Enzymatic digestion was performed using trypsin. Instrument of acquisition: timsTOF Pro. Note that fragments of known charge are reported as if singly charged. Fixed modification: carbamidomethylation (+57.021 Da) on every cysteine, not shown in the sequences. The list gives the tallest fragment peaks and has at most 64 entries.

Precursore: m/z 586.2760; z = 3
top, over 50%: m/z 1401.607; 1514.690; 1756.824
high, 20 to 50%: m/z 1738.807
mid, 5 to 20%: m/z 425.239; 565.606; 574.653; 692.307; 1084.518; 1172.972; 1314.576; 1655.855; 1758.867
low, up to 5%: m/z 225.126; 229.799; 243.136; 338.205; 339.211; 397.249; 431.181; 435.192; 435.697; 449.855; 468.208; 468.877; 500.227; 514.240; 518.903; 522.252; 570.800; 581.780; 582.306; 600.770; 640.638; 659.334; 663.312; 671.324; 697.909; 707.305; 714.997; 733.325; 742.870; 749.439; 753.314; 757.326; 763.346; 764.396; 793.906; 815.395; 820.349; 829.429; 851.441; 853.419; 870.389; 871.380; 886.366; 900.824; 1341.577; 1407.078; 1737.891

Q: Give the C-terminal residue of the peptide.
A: Arginine, R.

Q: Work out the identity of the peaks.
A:
733.325,y5+
870.389,y6+
435.697,y6++
1084.518,y7+
1314.576,y9+
1401.607,y10+
1514.690,y11+
243.136,b2+
663.312,b10++
692.307,y10-H2O++
225.126,b2-H2O+
338.205,b3-H2O+
425.239,b4-H2O+
1756.824,parent+
431.181,int LSDD

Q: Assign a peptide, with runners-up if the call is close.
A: EILSDDK[hydroxyisobutyryl]HDWEQR (fairly high)

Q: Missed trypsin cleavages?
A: No, none.

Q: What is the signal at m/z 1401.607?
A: Peak m/z 1401.607 -> y10+: the last 10 residues (SDDKHDWEQR), charge 1+.

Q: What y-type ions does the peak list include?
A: y5, y6, y7, y9, y10 and y11.

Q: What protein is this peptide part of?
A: CLIP-associating protein 1 (Clasp1, Q80TV8), residues 329 to 341.